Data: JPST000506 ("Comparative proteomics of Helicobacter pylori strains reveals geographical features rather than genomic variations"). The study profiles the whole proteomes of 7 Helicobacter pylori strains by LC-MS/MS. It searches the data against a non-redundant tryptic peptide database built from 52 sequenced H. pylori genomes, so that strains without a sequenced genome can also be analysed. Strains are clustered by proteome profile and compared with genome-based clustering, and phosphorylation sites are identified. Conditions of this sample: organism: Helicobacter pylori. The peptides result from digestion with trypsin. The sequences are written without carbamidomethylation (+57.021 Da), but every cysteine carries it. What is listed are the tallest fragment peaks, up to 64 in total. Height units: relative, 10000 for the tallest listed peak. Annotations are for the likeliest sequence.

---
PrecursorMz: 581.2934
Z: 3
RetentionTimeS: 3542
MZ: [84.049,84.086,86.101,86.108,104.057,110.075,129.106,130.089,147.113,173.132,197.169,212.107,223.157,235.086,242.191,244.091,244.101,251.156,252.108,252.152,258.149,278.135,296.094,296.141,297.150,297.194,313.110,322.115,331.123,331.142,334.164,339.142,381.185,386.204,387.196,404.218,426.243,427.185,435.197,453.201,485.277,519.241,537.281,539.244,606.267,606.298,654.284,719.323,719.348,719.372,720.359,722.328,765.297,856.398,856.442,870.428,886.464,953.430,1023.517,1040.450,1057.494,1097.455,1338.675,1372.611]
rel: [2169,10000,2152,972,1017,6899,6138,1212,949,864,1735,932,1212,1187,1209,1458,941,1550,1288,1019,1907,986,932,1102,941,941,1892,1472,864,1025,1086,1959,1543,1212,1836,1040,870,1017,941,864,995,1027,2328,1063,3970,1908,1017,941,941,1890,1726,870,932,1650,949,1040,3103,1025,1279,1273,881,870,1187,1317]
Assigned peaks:
y1	147.113
y3	404.218
y4	519.241
y5	606.267
y6	719.348
y9	1057.494
y12	1372.611
b2	242.191
b4	485.277
b8	886.464
b9	1023.517
b12	1338.675
y1-NH3	130.089
y2-H2O	258.149
y3-H2O	386.204
y8-NH3	953.430
y9-NH3	1040.450
QDS internal	331.123
SNH internal	339.142
Rank 1: KLQDSISNHLSDQEK
Estimated probability: 99%
Alternative assignments: none in contention
Mass error: -3.4 ppm
Matched intensity: 26%
Bonds covered: 10 of 14
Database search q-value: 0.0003
Order not shown by the fragments: K1-L2, S5-I6, S7-N8, Q13-E14